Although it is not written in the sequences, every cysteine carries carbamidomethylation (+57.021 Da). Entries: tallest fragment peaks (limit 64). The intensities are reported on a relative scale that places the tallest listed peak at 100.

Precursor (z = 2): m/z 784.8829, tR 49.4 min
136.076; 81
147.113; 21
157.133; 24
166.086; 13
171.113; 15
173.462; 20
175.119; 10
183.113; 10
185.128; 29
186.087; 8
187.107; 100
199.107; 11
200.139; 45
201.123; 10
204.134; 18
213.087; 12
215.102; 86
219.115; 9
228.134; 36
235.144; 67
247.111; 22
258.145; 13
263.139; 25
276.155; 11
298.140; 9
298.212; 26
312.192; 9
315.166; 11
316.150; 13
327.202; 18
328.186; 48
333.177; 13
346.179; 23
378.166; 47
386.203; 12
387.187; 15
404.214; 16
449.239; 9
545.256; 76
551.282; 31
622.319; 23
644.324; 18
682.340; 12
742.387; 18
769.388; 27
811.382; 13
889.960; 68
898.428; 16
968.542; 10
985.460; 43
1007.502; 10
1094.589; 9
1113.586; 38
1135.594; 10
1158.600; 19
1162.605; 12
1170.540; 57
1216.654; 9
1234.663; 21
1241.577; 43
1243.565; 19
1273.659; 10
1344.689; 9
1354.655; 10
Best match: DVLAGQSEFAFQEK (high)
Modified residues: none
Chemical formula: C70H105N17O24
Theoretical neutral mass: 1567.7518 Da
Precursor error: -0.4 ppm
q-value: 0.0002
Precursor neutral mass: 1567.751 Da
Fragment annotation: 147.113 y1; 187.107 a2; 215.102 b2; 258.145 y2-H2O; 276.155 y2; 328.186 b3; 386.203 y3-H2O; 387.187 y3-NH3; 404.214 y3; 551.282 y4; 622.319 y5; 769.388 y6; 898.428 y7; 985.460 y8; 1170.540 y10; 1241.577 y11; 1354.655 y12

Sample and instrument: Peptides were generated by digestion with trypsin. The instrument was Orbitrap Fusion, and the fragmentation method was HCD.